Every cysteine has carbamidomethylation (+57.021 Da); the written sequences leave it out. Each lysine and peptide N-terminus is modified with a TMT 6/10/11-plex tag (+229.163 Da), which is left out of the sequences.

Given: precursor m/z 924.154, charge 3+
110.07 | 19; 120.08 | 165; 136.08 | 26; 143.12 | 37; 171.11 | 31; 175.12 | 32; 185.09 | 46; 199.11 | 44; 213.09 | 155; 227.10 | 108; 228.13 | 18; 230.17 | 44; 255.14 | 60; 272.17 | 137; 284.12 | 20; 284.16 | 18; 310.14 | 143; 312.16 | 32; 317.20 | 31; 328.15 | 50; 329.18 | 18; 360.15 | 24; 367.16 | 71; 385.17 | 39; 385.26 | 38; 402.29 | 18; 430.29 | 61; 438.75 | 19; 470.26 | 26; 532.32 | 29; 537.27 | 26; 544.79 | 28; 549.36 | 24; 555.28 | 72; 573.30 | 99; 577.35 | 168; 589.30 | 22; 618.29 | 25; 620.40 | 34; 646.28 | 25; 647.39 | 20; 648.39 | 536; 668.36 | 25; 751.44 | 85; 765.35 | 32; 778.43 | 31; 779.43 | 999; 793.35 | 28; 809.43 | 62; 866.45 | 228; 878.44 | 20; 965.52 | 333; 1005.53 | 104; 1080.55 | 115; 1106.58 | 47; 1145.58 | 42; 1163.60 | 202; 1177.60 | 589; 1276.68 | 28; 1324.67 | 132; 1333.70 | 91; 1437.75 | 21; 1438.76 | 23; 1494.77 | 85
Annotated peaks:
  175.12 y1 +R
  272.17 y2 +P
  385.26 y3 +L
  532.32 y4 +F
  809.43 y7 +GGY
  866.45 y8 +G
  965.52 y9 +V
  1080.55 y10 +D
  1177.60 y11 +P
  589.30 y11^2
  1324.67 y12 +F
  1437.75 y13 +L
  1494.77 y14 +G
  317.20 b1 +S
  430.29 b2 +L
  577.35 b3 +F
  648.39 b4 +A
  779.43 b5 +M
  1005.53 b7 +PE
  1106.58 b8 +T
  1163.60 b9 +G
  1276.68 b10 +I
  1333.70 b11 +G
  255.14 y2-17
  1145.58 b9-18
  402.29 a2
  549.36 a3
  620.40 a4
  751.44 a5
  143.12 GI-28 internal
  171.11 GI internal
  185.09 PD-28 internal
  199.11 PE-28 internal
  213.09 PD internal
  227.10 PE internal
  228.13 GIG internal
  310.14 PET-18 internal
  312.16 PDV internal
  328.15 PET internal
  329.18 TGIG internal
  360.15 FPD internal
  385.17 PETG internal
  555.28 PETGIG internal
  120.08 imm F
  136.08 imm Y
  230.17 intact tag
  1438.76 y13 isotope
ID: SLFAMPETGIGLFPDVGGGYFLPR [secure, 99%]
Mods: only the fixed ones
Chemical formula: C128[13C]4H197N28[15N]O34S
Monoisotopic mass: 2769.4403 Da
Matched intensity: 91%
Bonds covered: 20 of 23
Source protein: 3-hydroxyisobutyryl-CoA hydrolase, mitochondrial (Hibch, Q8QZS1)
Position in protein: 162-185
Species: Mus musculus
Observed mass: 2769.440 Da
Stretches of unproven order: P6-E7, G18-Y20

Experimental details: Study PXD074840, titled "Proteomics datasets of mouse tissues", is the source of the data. The biological material was derived from Mus musculus. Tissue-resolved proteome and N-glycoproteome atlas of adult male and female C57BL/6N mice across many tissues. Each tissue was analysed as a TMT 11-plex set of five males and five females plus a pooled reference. Experimental condition: strain: C57BL/6N; sex: male and female mixed in TMT set. The protein sample was treated with trypsin for digestion. These are HCD spectra acquired on Orbitrap Exploris 240.